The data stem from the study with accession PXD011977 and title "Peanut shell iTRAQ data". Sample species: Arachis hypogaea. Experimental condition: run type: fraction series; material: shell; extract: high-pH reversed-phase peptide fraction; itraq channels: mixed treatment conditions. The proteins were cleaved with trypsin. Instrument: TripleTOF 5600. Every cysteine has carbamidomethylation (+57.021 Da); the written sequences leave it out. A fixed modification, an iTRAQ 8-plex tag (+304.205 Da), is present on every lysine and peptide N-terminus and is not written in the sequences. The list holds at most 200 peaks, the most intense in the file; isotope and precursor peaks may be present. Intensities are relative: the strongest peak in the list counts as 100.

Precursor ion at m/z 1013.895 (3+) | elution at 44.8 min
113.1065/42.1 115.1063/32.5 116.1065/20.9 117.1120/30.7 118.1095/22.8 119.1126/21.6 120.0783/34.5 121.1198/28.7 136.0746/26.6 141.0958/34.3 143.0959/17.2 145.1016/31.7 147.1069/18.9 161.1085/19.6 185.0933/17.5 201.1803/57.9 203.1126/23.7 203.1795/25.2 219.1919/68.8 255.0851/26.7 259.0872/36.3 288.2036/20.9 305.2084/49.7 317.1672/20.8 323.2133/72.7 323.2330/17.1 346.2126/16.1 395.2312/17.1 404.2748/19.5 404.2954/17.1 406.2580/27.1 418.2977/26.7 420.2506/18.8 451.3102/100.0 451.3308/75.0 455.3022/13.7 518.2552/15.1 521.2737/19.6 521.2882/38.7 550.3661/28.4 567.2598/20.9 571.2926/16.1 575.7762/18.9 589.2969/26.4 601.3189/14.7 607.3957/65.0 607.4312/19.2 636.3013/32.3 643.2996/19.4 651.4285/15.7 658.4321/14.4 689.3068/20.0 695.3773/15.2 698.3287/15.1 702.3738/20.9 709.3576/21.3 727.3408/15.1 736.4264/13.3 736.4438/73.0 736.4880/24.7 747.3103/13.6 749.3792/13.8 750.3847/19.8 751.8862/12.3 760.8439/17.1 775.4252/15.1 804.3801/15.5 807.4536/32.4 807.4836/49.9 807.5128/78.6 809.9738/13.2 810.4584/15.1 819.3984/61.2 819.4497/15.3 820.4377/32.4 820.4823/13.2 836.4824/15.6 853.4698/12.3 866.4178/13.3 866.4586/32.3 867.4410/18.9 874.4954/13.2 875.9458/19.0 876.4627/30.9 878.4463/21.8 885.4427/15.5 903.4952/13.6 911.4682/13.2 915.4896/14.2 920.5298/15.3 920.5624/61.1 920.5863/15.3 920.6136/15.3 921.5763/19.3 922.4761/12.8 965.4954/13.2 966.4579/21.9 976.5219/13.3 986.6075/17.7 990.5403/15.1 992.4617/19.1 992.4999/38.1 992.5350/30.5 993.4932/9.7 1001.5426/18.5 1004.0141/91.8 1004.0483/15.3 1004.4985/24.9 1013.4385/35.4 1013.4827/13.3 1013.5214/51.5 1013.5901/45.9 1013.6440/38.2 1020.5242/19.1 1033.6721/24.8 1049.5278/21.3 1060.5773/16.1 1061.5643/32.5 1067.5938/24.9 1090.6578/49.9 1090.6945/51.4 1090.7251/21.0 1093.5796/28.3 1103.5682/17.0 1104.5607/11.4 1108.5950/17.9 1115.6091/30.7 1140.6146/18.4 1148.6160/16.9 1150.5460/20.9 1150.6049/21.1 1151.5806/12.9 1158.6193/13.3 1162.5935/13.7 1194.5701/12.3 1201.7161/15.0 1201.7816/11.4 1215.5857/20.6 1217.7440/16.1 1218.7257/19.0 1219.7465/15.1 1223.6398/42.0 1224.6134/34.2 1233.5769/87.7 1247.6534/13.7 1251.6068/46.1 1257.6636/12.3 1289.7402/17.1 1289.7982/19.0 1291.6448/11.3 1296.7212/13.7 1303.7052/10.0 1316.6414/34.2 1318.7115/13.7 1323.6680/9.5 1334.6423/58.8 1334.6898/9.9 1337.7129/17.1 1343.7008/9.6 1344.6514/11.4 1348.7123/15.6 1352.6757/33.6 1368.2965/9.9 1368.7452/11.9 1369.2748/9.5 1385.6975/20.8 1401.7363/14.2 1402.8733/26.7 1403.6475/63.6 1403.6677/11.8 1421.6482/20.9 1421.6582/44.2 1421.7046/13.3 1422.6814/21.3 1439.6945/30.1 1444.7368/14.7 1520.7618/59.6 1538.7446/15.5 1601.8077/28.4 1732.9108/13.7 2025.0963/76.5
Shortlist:
* TN[Deamidated]DLAGDGTTTSVVLAQGLIAEGVK (98%)
Matched intensity: 26%
Bond coverage: 19 of 24
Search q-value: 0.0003
Measured neutral mass: 3038.663 Da
Peak identities: y1 451.3102, y4 736.4438, y5 807.4836, y6 920.5624, y7 1033.6721, y8 1090.6945, y9 1218.7257, y10 1289.7982, y11 1402.8733, b1 406.2580, b2 521.2882, b5 820.4377, b7 992.4999, b8 1049.5278, b9 1150.5460, b10 1251.6068, b11 1352.6757, b12 1439.6945, b13 1538.7446, y9-NH3 1201.7161, b10-H2O 1233.5769, b11-H2O 1334.6423, b12-H2O 1421.6582, b12-NH3 1422.6814, b13-H2O 1520.7618, b15-H2O 1732.9108, tag reporter 113.1065, tag reporter 115.1063, tag reporter 116.1065, tag reporter 117.1120, tag reporter 118.1095, tag reporter 119.1126, tag reporter 121.1198